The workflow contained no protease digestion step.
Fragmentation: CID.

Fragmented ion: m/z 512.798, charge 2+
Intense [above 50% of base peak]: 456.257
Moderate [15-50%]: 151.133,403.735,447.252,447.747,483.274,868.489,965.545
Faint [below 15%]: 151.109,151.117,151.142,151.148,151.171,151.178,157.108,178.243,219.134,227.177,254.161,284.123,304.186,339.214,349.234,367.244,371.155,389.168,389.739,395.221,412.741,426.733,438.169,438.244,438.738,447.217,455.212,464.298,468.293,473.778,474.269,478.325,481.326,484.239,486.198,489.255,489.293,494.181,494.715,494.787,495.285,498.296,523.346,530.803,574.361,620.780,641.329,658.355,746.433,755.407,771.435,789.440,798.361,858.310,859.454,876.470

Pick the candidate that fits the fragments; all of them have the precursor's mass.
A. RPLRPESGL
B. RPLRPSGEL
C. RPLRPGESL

C
How many b and y ions does each candidate match? 7 for A, 7 for B and 10 for C.

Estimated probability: 0.99
Fragment annotation: y2 219.134; b2 254.161; int PGE 284.123; b6^2 339.214; b3-H2O 349.234; b3 367.244; int PGES 371.155; b7-NH3^2 395.221; b7^2 403.735; b8-H2O^2 438.244; b8-NH3^2 438.738; b8^2 447.252; int PLRP 464.298; y5-H2O 484.239; b4 523.346; y6-NH3 641.329; y6 658.355; y7 771.435; b7-NH3 789.440; y8 868.489; b8-NH3 876.470